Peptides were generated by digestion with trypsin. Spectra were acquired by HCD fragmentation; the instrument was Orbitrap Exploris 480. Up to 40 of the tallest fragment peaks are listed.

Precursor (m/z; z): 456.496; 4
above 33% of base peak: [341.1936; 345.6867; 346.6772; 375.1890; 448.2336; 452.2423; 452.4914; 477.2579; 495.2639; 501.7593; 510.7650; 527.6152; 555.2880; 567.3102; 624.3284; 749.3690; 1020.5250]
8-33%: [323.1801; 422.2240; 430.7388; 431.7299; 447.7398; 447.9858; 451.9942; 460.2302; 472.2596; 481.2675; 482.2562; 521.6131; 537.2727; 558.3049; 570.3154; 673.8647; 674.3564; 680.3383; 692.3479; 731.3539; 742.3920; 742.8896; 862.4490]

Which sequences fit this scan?
NKPHVNIGTIGHVDHGK (almost certain)

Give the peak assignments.
y3-H2O at 323.1801, y3 at 341.1936, b6(2+) at 345.6867, y6(2+) at 346.6772, y7(2+) at 375.1890, b8-NH3(2+) at 422.2240, b8(2+) at 430.7388, y8(2+) at 431.7299, int(PHVN) at 448.2336, p-H2O(4+) at 451.9942, p-NH3(4+) at 452.2423, p-NH3(4+) M+1 at 452.4914, b4-NH3 at 460.2302, b9-H2O(2+) at 472.2596, b4 at 477.2579, b9(2+) at 481.2675, y9(2+) at 482.2562, y14(3+) at 495.2639, y10-H2O(2+) at 501.7593, y10(2+) at 510.7650, y15(3+) at 527.6152, y5-H2O at 537.2727, y5 at 555.2880, y11(2+) at 567.3102, y16(3+) at 570.3154, y12(2+) at 624.3284, y13(2+) at 673.8647, y6 at 692.3479, y7-H2O at 731.3539, y14(2+) at 742.3920, y14(2+) M+1 at 742.8896, y7 at 749.3690, y8 at 862.4490, y10 at 1020.5250